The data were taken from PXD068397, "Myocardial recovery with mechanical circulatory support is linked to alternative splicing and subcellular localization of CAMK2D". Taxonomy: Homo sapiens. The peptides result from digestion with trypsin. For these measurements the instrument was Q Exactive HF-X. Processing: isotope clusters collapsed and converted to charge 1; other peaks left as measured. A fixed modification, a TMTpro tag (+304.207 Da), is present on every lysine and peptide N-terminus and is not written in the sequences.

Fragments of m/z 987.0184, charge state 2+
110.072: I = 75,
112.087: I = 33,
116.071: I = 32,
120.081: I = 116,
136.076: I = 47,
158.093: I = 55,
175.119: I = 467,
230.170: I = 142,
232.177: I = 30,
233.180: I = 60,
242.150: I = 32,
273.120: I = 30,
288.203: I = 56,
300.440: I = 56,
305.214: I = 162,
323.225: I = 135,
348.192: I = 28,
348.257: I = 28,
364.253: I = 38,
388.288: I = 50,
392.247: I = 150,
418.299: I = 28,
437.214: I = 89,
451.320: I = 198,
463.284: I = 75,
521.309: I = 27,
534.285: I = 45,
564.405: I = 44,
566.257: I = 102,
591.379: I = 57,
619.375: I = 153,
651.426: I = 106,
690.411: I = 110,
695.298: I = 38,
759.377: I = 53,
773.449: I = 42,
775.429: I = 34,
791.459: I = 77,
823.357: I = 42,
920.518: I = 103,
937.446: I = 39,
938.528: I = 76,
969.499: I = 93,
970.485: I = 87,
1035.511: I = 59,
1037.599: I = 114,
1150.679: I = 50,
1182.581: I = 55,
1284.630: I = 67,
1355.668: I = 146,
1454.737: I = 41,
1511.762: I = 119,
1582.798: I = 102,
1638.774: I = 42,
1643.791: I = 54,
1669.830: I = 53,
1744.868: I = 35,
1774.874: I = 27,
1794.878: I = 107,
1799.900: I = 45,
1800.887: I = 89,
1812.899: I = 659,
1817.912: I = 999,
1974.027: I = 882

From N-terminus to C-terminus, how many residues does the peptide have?
Length: 15 residues.

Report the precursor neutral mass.
Computed: 1972.022 Da. Method: (m/z − 1.00728) × 2.

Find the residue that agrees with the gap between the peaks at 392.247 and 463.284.
The residue matching the gap of 71.037 is alanine (A), residue mass 71.037.

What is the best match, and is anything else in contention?
SAGVATFVIQEEFDR (0.85) / SAGVATFVLQEEFDR (0.15)
The I/L forms fit the peaks equally well.

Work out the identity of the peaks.
175.12 y1, 305.21 whole tag, 619.38 b4, 392.25 b1, 120.08 immonium F, 1037.60 b8, 690.41 b5, 920.52 b7-18, 566.26 y4, 437.21 y3, 791.46 b6, 938.53 b7, 463.28 b2, 1035.51 y8, 591.38 a4, 158.09 y1-17, 1182.58 y9, 1150.68 b9, 823.36 y6, 773.45 b6-18, 364.25 a1, 695.30 y5, 112.09 immonium R-17, 273.12 y2-17, 348.19 internal TFV

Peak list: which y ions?
y1, y3, y4, y5, y6, y8 and y9.

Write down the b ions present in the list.
b1, b2, b4, b5, b6, b7, b8 and b9.

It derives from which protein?
Dipeptidyl peptidase 9 (DPP9, Q86TI2), residues 238 to 252; the same sequence is also encoded elsewhere (other genes: 1).